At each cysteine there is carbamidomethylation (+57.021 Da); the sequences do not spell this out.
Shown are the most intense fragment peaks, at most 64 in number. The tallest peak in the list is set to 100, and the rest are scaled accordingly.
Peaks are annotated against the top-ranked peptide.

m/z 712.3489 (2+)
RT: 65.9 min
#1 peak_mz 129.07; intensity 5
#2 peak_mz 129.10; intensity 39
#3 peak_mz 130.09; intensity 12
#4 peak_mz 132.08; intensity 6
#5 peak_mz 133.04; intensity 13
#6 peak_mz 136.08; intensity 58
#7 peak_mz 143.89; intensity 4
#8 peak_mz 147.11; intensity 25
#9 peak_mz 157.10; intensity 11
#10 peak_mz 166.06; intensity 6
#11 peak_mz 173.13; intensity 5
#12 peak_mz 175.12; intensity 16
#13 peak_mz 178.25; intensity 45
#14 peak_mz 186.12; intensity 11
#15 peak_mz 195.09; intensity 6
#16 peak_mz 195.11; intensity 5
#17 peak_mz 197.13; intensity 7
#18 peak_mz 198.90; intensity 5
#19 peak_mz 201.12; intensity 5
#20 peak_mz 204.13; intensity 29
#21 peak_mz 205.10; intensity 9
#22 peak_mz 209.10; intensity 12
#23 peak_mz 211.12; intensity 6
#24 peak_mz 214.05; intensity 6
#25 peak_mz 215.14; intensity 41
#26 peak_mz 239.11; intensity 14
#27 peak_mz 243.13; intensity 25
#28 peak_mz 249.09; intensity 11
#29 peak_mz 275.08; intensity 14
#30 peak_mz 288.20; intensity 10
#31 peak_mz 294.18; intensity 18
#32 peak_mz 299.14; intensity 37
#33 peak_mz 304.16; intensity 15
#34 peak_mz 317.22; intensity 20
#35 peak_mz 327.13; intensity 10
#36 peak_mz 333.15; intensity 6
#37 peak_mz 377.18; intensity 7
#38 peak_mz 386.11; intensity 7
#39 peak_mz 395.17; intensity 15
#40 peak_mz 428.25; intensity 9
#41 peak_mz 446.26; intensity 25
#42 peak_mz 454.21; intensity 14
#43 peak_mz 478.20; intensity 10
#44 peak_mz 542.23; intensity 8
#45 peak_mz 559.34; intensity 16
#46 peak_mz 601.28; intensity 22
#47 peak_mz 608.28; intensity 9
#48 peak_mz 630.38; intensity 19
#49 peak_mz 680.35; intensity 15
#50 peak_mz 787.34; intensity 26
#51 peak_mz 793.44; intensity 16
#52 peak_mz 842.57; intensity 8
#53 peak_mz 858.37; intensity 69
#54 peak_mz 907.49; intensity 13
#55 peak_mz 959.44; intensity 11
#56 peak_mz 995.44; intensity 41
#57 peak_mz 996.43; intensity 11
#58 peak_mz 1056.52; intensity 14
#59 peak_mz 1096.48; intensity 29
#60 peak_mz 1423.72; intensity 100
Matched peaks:
147.11	y1 +K
204.13	y2 +G
317.22	y3 +L
446.26	y4 +E
559.34	y5 +I
630.38	y6 +A
793.44	y7 +Y
907.49	y8 +N
243.13	b2 +LE
129.10	y1-H2O
130.09	y1-NH3
186.12	y2-H2O
428.25	y4-H2O
215.14	a2
133.04	immonium C(cam)
136.08	immonium Y
Shortlist:
  LENCNYAIELGK, 99%
Modifications: only the fixed ones
Elemental formula: C61H98N16O21S
Precursor mass error: +1.4 ppm
Intensity explained: 34%
Cleavages seen: 9 of 11
Measured neutral mass: 1422.683 Da
Likely also present: YYTHAADFCFK [z=2] - y2 294.18, b2 327.13, y3 454.21, y4 601.28, y6 787.34, y8 995.44, y9 1096.48

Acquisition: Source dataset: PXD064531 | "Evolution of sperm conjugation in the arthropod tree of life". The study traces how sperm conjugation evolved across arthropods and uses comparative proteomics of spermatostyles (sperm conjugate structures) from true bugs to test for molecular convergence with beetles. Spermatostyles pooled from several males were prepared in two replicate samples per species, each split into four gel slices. Conditions of this sample: organism: Cuerna striata; material: spermatostyles (pooled from several males); extract: SDS-PAGE gel slice, in-gel tryptic digest; fraction: gel slice 3. Proteins were digested with trypsin. Measured on Orbitrap Fusion Lumos.